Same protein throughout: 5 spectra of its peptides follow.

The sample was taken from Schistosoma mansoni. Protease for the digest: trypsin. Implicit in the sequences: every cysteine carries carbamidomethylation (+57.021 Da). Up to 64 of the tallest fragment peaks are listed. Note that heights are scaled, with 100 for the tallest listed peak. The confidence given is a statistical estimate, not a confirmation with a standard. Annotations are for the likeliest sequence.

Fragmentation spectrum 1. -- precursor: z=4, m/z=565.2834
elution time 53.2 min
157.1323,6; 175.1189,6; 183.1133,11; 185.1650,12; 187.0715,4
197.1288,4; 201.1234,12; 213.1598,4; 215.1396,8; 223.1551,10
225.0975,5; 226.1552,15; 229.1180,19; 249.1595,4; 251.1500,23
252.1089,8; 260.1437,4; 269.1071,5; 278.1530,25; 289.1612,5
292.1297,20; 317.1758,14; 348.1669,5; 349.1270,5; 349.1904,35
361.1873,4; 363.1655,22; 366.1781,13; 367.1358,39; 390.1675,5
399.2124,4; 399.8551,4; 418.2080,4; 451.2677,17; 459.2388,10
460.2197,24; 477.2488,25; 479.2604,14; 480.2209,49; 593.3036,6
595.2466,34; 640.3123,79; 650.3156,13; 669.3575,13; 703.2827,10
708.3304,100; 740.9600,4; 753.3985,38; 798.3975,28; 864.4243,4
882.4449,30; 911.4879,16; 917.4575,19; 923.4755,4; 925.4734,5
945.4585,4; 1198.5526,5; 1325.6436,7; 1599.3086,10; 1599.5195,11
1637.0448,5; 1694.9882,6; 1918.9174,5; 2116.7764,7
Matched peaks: {"int DA": 187.0715, "a2+": 201.1234, "int LH-CO": 223.1551, "int PK": 226.1552, "b2+": 229.1180, "int LH": 251.1500, "int HN": 252.1089, "y2-H2O+": 260.1437, "y2+": 278.1530, "int YQ": 292.1297, "y3+": 349.1904, "int YQA": 363.1655, "int DLH": 366.1781, "int HND": 367.1358, "a4+": 451.2677, "y4-H2O+": 459.2388, "y4-NH3+": 460.2197, "y4+": 477.2488, "b4+": 479.2604, "int DLHN": 480.2209, "b5+": 593.3036, "y5+": 640.3123, "int PKKDAE": 669.3575, "b6+": 708.3304, "y6+": 753.3985, "y7-H2O+": 864.4243, "y7+": 882.4449, "y11+": 1325.6436}
Possible peptides:
- IDLHNDPKKDAEELYQAMK (confidence 0.95)

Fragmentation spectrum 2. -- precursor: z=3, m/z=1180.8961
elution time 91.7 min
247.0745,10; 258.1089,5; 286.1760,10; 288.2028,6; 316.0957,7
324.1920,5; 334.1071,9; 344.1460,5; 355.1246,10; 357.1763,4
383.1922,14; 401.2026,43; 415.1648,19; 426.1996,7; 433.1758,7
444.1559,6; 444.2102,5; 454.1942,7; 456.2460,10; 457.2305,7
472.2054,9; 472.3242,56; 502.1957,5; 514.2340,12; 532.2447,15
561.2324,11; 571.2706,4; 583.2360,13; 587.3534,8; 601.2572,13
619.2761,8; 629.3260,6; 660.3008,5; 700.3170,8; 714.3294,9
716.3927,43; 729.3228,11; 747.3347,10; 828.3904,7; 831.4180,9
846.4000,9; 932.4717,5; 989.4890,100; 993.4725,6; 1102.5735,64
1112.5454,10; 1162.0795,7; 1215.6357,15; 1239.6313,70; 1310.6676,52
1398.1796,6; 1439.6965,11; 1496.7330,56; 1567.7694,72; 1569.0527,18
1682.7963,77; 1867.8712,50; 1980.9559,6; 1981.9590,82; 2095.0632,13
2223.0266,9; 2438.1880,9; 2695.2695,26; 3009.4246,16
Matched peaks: {"int DM": 247.0745, "int EQ": 258.1089, "b3+": 286.1760, "y2+": 288.2028, "int DMS-H2O": 316.0957, "int DMS": 334.1071, "int DVE": 344.1460, "int QVE": 357.1763, "b4-H2O+": 383.1922, "b4+": 401.2026, "int VDMS": 433.1758, "int SQVE": 444.2102, "int DVEI": 457.2305, "int VEQD": 472.2054, "y4+": 472.3242, "b5-H2O+": 514.2340, "b5+": 532.2447, "y5+": 587.3534, "b6+": 619.2761, "y6+": 716.3927, "b7-H2O+": 729.3228, "b7+": 747.3347, "b8-H2O+": 828.3904, "y7+": 831.4180, "b8+": 846.4000, "y8+": 932.4717, "y9+": 989.4890, "y10+": 1102.5735, "y20++": 1112.5454, "y21++": 1162.0795, "y11+": 1239.6313, "y12+": 1310.6676, "y14+": 1496.7330, "y15+": 1567.7694, "y16+": 1682.7963, "y18+": 1981.9590, "y22+": 2438.1880, "y24+": 2695.2695, "y27+": 3009.4246}
Possible peptides:
- SVVDMSQVEQDVEILWDAGEAHLGTDEDAIIR (confidence 0.99)

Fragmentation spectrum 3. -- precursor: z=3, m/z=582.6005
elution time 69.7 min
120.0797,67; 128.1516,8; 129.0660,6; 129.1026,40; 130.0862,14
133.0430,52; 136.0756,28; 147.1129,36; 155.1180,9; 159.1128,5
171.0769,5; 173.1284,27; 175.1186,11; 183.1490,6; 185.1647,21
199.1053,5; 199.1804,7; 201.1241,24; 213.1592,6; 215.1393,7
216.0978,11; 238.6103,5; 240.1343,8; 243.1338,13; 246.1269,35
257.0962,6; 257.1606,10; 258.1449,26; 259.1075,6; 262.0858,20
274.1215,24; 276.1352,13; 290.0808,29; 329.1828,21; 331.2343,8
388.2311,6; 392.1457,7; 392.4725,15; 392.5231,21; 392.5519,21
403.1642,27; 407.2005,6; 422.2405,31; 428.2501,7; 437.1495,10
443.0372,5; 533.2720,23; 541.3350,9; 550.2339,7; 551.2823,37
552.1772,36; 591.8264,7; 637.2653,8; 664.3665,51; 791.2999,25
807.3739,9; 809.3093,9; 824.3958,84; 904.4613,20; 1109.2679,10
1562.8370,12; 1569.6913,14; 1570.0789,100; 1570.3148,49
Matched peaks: {"imm(F)": 120.0797, "y1-H2O+": 129.1026, "y1-NH3+": 130.0862, "a1+": 133.0430, "y1+": 147.1129, "int SI-CO": 173.1284, "int SI": 201.1241, "int IE-CO": 215.1393, "int IE": 243.1338, "int IC-CO": 246.1269, "y2-H2O+": 257.1606, "y2-NH3+": 258.1449, "a2+": 262.0858, "int IC": 274.1215, "int FQ": 276.1352, "b2+": 290.0808, "int EFD": 392.1457, "int CIE": 403.1642, "y3+": 422.2405, "b3+": 437.1495, "y4-H2O+": 533.2720, "int CIEF": 550.2339, "y4+": 551.2823, "b4+": 552.1772, "y5+": 664.3665, "b7-H2O+": 791.2999, "y6-NH3+": 807.3739, "b7+": 809.3093, "y6+": 824.3958}
Possible peptides:
- CEFDLGSICIEFQK (confidence 0.99)
Another precursor seems to contribute: LVTNIISVSDIEEIAK (3+, m/z 582.00): b2+ 213.1592, y3+ 331.2343, b4+ 428.2501, b5+ 541.3350, y8+ 904.4613

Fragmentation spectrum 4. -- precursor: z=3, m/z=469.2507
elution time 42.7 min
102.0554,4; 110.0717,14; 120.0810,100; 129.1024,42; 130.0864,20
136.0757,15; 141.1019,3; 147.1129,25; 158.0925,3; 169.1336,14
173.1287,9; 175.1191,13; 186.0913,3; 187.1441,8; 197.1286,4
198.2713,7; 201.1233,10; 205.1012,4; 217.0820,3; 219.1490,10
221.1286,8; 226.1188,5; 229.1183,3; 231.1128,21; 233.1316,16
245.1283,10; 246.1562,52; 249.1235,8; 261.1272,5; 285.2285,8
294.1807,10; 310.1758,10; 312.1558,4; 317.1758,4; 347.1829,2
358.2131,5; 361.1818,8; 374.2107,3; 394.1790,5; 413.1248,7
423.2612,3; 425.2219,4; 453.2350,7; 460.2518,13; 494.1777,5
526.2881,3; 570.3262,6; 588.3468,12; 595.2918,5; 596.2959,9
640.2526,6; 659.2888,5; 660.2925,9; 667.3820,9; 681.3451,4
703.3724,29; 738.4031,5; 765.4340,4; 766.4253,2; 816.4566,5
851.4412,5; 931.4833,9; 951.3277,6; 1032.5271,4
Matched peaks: {"y1-NH3+": 158.0925, "y1+": 175.1191, "b2-CH4SO+": 197.1286, "a2+": 233.1316, "y2+": 246.1562, "b2+": 261.1272, "y3+": 361.1818, "b3+": 374.2107, "y4+": 460.2518, "b5-CH4SO+": 526.2881, "y5+": 588.3468, "b6+": 703.3724, "y7+": 816.4566, "y8+": 931.4833, "y9+": 1032.5271}
Possible peptides:
- M(+15.99)LLTDIDKVDAR (confidence 0.99)
Another precursor seems to contribute: NLHCDPPFLYK (3+, m/z 468.56): y1+ 147.1129, y2+ 310.1758, y3+ 423.2612, y4+ 570.3262, b5+ 640.2526, y5+ 667.3820

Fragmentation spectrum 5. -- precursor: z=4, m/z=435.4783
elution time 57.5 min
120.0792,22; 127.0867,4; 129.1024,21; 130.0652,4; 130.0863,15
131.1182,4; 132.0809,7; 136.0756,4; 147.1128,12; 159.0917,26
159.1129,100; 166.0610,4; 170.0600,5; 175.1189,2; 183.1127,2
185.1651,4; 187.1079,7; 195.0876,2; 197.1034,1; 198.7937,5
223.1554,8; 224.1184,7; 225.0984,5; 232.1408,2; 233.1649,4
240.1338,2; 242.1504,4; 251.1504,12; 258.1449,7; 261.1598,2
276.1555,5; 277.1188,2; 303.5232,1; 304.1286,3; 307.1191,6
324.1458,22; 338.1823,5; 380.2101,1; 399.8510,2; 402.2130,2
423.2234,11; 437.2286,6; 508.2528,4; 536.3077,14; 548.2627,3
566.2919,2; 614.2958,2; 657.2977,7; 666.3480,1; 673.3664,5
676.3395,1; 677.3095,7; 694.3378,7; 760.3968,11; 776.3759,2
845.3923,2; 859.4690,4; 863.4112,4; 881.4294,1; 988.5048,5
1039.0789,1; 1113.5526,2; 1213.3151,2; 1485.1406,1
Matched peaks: {"imm(F)": 120.0792, "y1-H2O+": 129.1024, "y1-NH3+": 130.0863, "y1+": 147.1128, "imm(W)": 159.0917, "a2+": 159.1129, "b2+": 187.1079, "int SH-CO": 197.1034, "int HL-CO": 223.1554, "int SH": 225.0984, "int LF-CO": 233.1649, "int LQ": 242.1504, "int HL": 251.1504, "y2-H2O+": 258.1449, "int LF": 261.1598, "y2+": 276.1555, "int FE": 277.1188, "int WH": 324.1458, "int SHL": 338.1823, "y3+": 423.2234, "int WHL": 437.2286, "int HLQE": 508.2528, "y4+": 536.3077, "y5+": 673.3664, "y6+": 760.3968, "y7+": 859.4690, "b7-NH3+": 863.4112, "y8+": 988.5048}
Possible peptides:
- SVWHLQEVSHLFEK (confidence 0.99)

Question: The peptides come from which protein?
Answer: Annexin (A0A3Q0KHN3).

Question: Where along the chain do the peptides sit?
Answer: IDLHNDPKKDAEELYQAMK (22-40), MLLTDIDKVDAR (94-105), SVVDMSQVEQDVEILWDAGEAHLGTDEDAIIR (198-229), SVWHLQEVSHLFEK (235-248), CEFDLGSICIEFQK (310-323).

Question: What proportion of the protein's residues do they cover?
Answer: The peptides cover 91 of the 354 residues, i.e. 26%.